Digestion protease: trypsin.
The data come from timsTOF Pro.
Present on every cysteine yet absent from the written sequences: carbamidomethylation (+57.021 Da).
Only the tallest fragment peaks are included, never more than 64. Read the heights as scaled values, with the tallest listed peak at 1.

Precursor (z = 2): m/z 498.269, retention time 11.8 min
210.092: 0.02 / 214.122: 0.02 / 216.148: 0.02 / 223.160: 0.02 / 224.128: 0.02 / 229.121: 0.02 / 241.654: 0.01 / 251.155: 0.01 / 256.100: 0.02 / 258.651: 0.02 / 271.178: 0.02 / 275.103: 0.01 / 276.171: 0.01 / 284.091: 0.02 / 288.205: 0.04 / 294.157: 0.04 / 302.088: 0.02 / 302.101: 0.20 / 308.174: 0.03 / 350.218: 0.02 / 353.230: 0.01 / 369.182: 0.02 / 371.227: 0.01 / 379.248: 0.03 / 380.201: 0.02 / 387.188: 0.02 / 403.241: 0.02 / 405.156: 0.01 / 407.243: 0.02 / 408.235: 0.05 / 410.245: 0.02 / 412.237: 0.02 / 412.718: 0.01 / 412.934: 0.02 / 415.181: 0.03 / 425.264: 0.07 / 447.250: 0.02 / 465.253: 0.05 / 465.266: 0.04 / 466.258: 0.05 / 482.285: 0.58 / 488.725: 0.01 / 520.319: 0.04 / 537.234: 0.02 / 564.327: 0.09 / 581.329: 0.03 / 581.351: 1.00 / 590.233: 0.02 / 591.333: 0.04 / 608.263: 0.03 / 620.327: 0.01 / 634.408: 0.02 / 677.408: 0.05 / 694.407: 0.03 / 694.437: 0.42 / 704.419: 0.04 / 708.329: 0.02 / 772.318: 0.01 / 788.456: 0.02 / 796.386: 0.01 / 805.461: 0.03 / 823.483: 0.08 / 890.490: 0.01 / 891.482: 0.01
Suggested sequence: DGEIVGHLR
Match confidence: very high, 99%
Theoretical neutral mass: 994.5196 Da | Bonds covered: 6 of 8 | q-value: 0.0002 | Neutral mass: 994.523 Da | Residues whose order the peaks leave open: D1-G2, L8-R9
Identified fragments:
581.351: y5+
482.285: y4+
694.437: y6+
302.101: b3+
564.327: y5-NH3+
823.483: y7+
425.264: y3+
408.235: y3-NH3+
677.408: y6-NH3+
465.253: y4-NH3+
294.157: int(VGH)
288.205: y2+
805.461: y7-H2O+
415.181: b4+
308.174: int(GHL)
403.241: y7-H2O++
271.178: y2-NH3+
412.237: y7++
407.243: int(IVGH)
387.188: a4+
708.329: b7+
284.091: b3-H2O+